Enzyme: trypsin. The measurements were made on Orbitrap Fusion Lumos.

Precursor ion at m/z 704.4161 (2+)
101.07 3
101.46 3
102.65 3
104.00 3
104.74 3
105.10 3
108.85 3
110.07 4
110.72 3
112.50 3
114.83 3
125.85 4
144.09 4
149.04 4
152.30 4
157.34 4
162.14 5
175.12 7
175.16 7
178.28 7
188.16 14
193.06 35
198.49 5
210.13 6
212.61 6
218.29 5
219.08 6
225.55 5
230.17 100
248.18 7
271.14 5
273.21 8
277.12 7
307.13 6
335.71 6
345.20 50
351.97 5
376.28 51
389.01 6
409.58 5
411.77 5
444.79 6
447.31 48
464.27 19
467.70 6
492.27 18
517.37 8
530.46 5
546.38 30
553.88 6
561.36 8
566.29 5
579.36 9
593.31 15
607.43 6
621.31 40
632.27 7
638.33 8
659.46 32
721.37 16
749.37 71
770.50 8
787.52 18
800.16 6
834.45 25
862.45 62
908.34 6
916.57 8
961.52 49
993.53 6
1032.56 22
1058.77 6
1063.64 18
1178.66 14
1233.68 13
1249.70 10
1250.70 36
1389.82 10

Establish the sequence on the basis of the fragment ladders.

Since the precursor at m/z 704.4161 has charge 2+, its neutral mass is 1406.818 Da.

y series, reading in from the C-terminus, initial value water plus a proton (19.018):
y1 376.28: +357.26 = K(+229.16)
y2 447.31: +71.03 = A
y3 546.38: +99.07 = V
y4 659.46: +113.08 = L/I
y5 787.52: +128.06 = Q
y6 916.57: +129.05 = E
y7 1063.64: +147.07 = F
Subtracting the last y ion from MH+: 344.18 = D with the terminal +229.16

b fragments, read from the N-terminus, starting with one proton (1.007):
b1 345.20: +344.19 = D with the terminal +229.16
b2 492.27: +147.07 = F
b3 621.31: +129.04 = E
b4 749.37: +128.06 = Q
b5 862.45: +113.08 = L/I
b6 961.52: +99.07 = V
b7 1032.56: +71.04 = A
Step from the final b ion to the whole peptide (MH+ - H2O): 357.25 = K(+229.16)

matched_peptide = (tmt)-DFEQLVAK(tmt); calculated_mass = 1406.818 Da. The ladders do not distinguish L from I.

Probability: 99%
Annotated peaks: 101.07 -> Imm-Q, 230.17 -> tag ion, 277.12 -> internal-FE, 345.20 -> b1, 376.28 -> y1, 447.31 -> y2, 464.27 -> a2, 492.27 -> b2, 546.38 -> y3, 593.31 -> a3, 621.31 -> b3, 659.46 -> y4, 721.37 -> a4, 749.37 -> b4, 770.50 -> y5-17, 787.52 -> y5, 834.45 -> a5, 862.45 -> b5, 916.57 -> y6, 961.52 -> b6, 1032.56 -> b7, 1063.64 -> y7